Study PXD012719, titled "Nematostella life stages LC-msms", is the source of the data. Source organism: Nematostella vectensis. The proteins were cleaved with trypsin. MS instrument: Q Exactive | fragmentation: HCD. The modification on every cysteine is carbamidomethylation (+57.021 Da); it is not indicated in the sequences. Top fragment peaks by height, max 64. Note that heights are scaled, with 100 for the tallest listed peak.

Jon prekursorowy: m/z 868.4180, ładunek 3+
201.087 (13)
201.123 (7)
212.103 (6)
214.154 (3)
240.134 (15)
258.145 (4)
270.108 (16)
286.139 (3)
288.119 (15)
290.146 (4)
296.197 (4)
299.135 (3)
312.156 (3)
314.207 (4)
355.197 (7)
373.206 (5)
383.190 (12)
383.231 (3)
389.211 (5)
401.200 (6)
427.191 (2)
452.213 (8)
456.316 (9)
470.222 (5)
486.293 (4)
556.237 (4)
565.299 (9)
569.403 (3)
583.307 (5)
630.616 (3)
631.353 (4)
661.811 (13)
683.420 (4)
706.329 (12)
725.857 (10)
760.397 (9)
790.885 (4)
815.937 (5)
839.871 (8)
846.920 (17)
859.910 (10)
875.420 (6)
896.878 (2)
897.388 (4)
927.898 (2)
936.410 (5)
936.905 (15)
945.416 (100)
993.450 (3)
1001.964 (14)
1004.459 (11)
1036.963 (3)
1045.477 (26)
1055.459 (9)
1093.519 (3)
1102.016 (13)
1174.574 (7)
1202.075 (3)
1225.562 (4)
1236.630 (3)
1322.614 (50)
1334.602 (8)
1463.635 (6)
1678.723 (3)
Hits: {"AESLLSLPNSQECGIEDENKVDR": "90%"}
Elemental formula: C106H175N31O43S; Calculated monoisotopic mass: 2602.2181 Da; Mass error: +5.4 ppm; Intensity explained: 62%; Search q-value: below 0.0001; Protein match: DNA polymerase delta subunit 2 (NEMVEDRAFT_v1g244660, A7SEA6); Position in protein: 16-38; Measured neutral mass: 2602.232 Da
Ions assigned: y2+ 290.146, y3+ 389.211, y5+ 631.353, y6+ 760.397, y7+ 875.420, y8+ 1004.459, y10+ 1174.574, y11+ 1334.602, y12+ 1463.635, y14+ 1678.723, y14++ 839.871, y15++ 896.878, y16++ 945.416, y17++ 1001.964, y18++ 1045.477, y19++ 1102.016, y21++ 1202.075, b2+ 201.087, b3+ 288.119, b4+ 401.200, y16-H2O++ 936.410, y16-NH3++ 936.905, y17-NH3++ 993.450, y18-NH3++ 1036.963, y19-NH3++ 1093.519, b3-H2O+ 270.108, b4-H2O+ 383.190, b6-H2O+ 583.307, a4+ 373.206, internal SL 201.123, internal PN 212.103, internal SLL-H2O 296.197, internal PNS 299.135, internal SLL 314.207, internal PNSQ 427.191, internal PNSQE 556.237, y15++ M+1 897.388